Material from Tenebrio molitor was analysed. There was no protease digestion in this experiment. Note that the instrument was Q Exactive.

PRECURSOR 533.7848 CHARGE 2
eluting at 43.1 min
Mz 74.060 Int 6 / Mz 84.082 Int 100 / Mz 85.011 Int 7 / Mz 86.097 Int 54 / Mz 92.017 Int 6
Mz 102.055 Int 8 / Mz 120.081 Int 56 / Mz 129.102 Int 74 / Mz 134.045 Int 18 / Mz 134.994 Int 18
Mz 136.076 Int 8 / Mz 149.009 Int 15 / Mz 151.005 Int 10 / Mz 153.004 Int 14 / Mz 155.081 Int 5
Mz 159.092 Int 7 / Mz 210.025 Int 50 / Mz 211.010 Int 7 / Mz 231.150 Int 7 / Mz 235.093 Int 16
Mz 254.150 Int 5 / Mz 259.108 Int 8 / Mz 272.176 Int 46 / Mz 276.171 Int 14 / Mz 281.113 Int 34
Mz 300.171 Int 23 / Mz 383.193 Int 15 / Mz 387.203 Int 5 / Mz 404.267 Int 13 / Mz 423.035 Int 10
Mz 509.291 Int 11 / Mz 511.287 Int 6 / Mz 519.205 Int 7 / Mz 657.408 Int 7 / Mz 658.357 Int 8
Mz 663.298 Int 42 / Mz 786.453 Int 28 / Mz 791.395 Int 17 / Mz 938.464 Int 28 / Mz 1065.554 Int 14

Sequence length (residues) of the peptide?
Its length is 9 residues.

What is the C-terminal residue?
Aspartate (D)

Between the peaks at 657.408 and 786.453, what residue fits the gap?
The match is glutamate (E): gap 129.045, residue mass 129.043.

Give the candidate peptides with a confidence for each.
KFKPGVEFD 99%

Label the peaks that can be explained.
y1: 134.045
y2: 281.113
y6: 663.298
y7: 791.395
y8: 938.464
b2: 276.171
b3: 404.267
b6: 657.408
b7: 786.453
internal PGV: 254.150
internal PGVE: 383.193
immonium K-NH3: 84.082
immonium E: 102.055
immonium F: 120.081

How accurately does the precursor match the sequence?
Taking 533.7820 as the calculated m/z, the error equals +5.2 ppm.

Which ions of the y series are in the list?
y1, y2, y6, y7 and y8.

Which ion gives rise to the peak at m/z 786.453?
At m/z 786.453: b7, corresponding to the first 7 residues (KFKPGVE), charge 1+.